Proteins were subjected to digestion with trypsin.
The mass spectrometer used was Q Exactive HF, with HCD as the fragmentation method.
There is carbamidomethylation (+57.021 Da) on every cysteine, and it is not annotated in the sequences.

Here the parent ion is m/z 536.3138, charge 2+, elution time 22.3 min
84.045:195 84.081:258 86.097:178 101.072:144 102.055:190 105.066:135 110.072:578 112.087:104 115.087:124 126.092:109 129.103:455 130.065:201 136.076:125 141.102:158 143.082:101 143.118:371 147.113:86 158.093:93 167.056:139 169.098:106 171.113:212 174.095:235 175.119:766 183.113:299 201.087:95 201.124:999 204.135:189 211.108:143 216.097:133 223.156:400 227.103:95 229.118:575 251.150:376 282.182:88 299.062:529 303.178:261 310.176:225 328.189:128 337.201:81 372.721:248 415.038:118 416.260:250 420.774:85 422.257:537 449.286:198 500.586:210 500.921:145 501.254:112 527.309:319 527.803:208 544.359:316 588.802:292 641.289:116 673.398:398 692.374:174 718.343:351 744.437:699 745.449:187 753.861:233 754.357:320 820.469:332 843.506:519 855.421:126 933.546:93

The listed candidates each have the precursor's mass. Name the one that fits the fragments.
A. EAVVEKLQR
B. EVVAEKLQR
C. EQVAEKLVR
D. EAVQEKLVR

Result: B, EVVAEKLQR. Counting the matched b and y ions gives 7 for A, 12 for B, 1 for C and 2 for D.

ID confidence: almost certain
Ions assigned:
201.124,a2
175.119,y1
744.437,y6
229.118,b2
422.257,y7²⁺
843.506,y7
673.398,y5
143.118,int(VA-CO)
527.309,precursor-H2O²⁺
544.359,y4
303.178,y2
84.081,imm(K-NH3)
416.260,y3
372.721,y6²⁺
310.176,b3-H2O
171.113,int(VA)
527.803,precursor-NH3²⁺
84.045,imm(E-H2O)
102.055,a1
86.097,imm(L/I)
101.072,imm(Q)
211.108,b2-H2O
328.189,b3
112.087,imm(R-NH3)
201.087,int(AE)
158.093,y1-NH3
337.201,y5²⁺